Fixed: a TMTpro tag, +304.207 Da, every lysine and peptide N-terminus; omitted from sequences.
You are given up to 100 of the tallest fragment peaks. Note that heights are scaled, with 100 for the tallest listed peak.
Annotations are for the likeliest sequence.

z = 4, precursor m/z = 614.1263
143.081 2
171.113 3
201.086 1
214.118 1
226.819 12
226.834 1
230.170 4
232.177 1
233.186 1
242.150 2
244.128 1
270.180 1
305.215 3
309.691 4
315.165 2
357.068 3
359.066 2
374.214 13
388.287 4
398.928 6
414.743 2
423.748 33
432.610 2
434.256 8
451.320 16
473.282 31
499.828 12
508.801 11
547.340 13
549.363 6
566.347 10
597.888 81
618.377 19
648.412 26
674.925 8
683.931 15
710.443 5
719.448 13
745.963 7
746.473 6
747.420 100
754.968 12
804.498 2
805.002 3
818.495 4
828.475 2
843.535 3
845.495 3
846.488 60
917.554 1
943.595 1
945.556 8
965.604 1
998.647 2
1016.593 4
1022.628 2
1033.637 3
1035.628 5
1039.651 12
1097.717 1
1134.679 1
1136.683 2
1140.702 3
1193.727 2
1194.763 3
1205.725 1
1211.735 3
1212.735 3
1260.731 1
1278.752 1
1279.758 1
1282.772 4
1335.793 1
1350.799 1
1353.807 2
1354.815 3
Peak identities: 143.081 is int. AA | 171.113 is int. VA | 201.086 is int. AE | 214.118 is int. AAA | 242.150 is int. VAA | 244.128 is int. AAT | 270.180 is int. VVA | 305.215 is intact tag | 315.165 is int. AAAT | 398.928 is y5+++ | 432.610 is y6+++ | 434.256 is b1 | 451.320 is y1 | 499.828 is y3++ | 547.340 is b2 | 549.363 is y4++ | 566.347 is y2 | 597.888 is y5++ | 618.377 is b3 | 648.412 is y6++ | 674.925 is y7-H2O++ | 683.931 is y7++ | 710.443 is y8-H2O++ | 719.448 is y8++ | 745.963 is y9-H2O++ | 747.420 is b4 | 754.968 is y9++ | 804.498 is y10++ | 805.002 is y10++ 13C | 818.495 is precursor+++ | 828.475 is b5-H2O | 846.488 is b5 | 945.556 is b6 | 998.647 is y3 | 1016.593 is b7 | 1097.717 is y4 | 1194.763 is y5
Possible identities:
  ELAEVVAAATPVKDK: 0.99
Modified residues: only the fixed ones; Elemental formula: C92[13C]21H192N20[15N]6O32; Precursor mass error: +1.6 ppm; Share of listed intensity explained: 71%; Cleavages seen: 14 of 14; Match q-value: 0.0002

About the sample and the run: Enzyme used for proteolysis: trypsin. The instrument in this experiment was Orbitrap Fusion Lumos.